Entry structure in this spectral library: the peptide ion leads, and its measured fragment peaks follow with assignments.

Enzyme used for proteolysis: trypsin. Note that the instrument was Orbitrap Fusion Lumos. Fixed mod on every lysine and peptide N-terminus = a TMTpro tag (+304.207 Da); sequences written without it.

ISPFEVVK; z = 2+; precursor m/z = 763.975
226.821 94
230.170 12
232.177 18
233.179 23
304.229 7
305.214 39 cleaved tag
374.171 12 int. PFE
388.289 10
390.303 39 a1
418.298 100 b1
451.319 95 y1
473.237 8 int. PFEV
477.335 7 a2
505.331 75 b2
550.387 48 y2
560.271 12
611.324 7
649.457 32 y3
666.384 6
721.453 8 a4
745.302 7
749.453 14 b4
778.498 20 y4
850.498 7 a5
878.492 63 b5
921.508 7
925.569 12 y5
948.514 11
977.561 40 b6
1022.618 67 y6
1076.628 36 b7
1109.653 64 y7
1156.124 7
1222.729 7
1294.769 7
1336.785 6
1348.787 7
1365.807 81
1366.809 88
1370.820 23
Confidence: almost certain, 99%

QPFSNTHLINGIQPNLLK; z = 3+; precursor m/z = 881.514
110.071 33 immonium H
226.819 70
305.214 11 cleaved tag
325.187 9 int. PNL
405.278 8 a1
433.271 59 b1
451.318 62 y1
490.261 10
490.762 11
535.788 13
536.284 15
544.792 43
549.785 22 b7-H2O^2
558.790 100 b7^2
564.401 31 y2
601.334 10
615.333 60 b8^2
671.873 27 b9^2
677.391 8 b3
677.486 14 y3
728.894 13 b10^2
757.404 40 b11^2
791.532 10 y4
799.948 16
813.947 11 b12^2
849.986 15
877.975 14 b13^2
878.470 25 b5
888.581 93 y5
935.492 8
961.507 14 b6-H2O
979.515 48 b6
999.618 18 y6-NH3
1016.639 11 y6
1116.570 9 b7
1117.575 10 b7 isotope
1186.751 9 y8
1293.707 9
1300.786 7 y9
1301.785 8 y9 isotope
Confidence: almost certain, 99%